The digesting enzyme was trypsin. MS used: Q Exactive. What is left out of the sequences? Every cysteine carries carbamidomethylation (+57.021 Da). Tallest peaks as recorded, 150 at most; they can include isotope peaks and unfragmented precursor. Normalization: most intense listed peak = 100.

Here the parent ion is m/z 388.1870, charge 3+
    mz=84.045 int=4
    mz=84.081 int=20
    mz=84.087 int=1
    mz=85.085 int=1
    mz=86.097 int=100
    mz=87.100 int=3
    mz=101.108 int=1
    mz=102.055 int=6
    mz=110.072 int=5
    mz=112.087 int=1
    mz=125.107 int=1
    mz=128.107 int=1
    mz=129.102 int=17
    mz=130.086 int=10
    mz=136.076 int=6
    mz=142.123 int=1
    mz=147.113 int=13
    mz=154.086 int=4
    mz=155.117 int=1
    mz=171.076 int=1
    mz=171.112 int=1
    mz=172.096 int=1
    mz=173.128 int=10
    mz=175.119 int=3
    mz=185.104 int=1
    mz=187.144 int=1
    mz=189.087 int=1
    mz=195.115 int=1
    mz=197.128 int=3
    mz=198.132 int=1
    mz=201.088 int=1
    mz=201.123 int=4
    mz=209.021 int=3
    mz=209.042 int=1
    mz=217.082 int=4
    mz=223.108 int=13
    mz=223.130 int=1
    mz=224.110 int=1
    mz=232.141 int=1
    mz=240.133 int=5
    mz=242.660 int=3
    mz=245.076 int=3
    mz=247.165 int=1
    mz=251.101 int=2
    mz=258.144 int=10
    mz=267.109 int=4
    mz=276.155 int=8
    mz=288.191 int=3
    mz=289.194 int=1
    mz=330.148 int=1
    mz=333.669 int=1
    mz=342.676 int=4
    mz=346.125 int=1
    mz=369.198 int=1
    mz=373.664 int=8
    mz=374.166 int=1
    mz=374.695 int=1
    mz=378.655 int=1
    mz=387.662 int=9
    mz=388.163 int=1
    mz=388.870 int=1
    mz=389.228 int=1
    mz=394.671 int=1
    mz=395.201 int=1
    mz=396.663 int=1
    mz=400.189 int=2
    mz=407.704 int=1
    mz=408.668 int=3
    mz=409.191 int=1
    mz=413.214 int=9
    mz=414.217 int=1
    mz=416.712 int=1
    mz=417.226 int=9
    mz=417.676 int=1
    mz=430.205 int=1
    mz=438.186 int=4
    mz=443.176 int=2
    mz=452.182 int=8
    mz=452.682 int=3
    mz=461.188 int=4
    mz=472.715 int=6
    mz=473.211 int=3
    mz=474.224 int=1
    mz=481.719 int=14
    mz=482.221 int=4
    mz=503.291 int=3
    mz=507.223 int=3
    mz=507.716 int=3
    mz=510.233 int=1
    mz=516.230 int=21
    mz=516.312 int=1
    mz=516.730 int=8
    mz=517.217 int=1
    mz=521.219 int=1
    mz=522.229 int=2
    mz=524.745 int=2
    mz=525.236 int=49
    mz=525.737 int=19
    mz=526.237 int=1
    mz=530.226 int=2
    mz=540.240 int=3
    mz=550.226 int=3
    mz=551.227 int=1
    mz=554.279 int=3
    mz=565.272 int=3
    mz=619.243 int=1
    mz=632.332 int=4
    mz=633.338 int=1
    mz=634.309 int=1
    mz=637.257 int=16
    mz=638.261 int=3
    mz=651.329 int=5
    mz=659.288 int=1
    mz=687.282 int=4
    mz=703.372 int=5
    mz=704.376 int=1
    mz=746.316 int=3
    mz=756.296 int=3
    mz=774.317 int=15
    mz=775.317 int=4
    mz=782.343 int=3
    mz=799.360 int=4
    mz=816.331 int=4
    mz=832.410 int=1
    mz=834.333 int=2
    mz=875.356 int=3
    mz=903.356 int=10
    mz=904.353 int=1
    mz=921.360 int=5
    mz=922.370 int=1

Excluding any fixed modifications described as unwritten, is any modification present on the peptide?
Negative.

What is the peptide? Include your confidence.
LSYDRDHEK
How sure: confident

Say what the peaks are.
147.113 -> y1; 276.155 -> y2; 413.214 -> y3; 342.676 -> y5^2+; 400.189 -> y6^2+; 481.719 -> y7^2+; 525.236 -> y8^2+; 201.123 -> b2; 129.102 -> y1-H2O; 130.086 -> y1-NH3; 258.144 -> y2-H2O; 395.201 -> y3-H2O; 510.233 -> y4-H2O; 333.669 -> y5-H2O^2+; 782.343 -> y6-NH3; 472.715 -> y7-H2O^2+; 473.211 -> y7-NH3^2+; 516.230 -> y8-H2O^2+; 173.128 -> a2; 223.108 -> int(SY-CO); 251.101 -> int(SY); 267.109 -> int(HE); 409.191 -> int(RDH); 522.229 -> int(SYDR); 550.226 -> int(YDRD); 84.045 -> imm(E-H2O); 84.081 -> imm(K-NH3); 86.097 -> imm(L/I); 101.108 -> imm(K); 102.055 -> imm(E); 110.072 -> imm(H); 112.087 -> imm(R-NH3); 136.076 -> imm(Y); 85.085 -> imm(K-NH3) isotope; 87.100 -> imm(L/I) isotope; 224.110 -> int(SY-CO) isotope; 414.217 -> y3 isotope; 482.221 -> y7^2+ isotope; 516.730 -> y8-H2O^2+ isotope; 525.737 -> y8^2+ isotope; 526.237 -> y8^2+ 2nd isotope; 551.227 -> int(YDRD) isotope
Further peaks fit a co-eluting peptide: RPYPPGQHGR (3+, m/z 388.87): 175.119 -> y1; 232.141 -> y2; 369.198 -> y3; 417.226 -> b3; 554.279 -> y5; 651.329 -> y6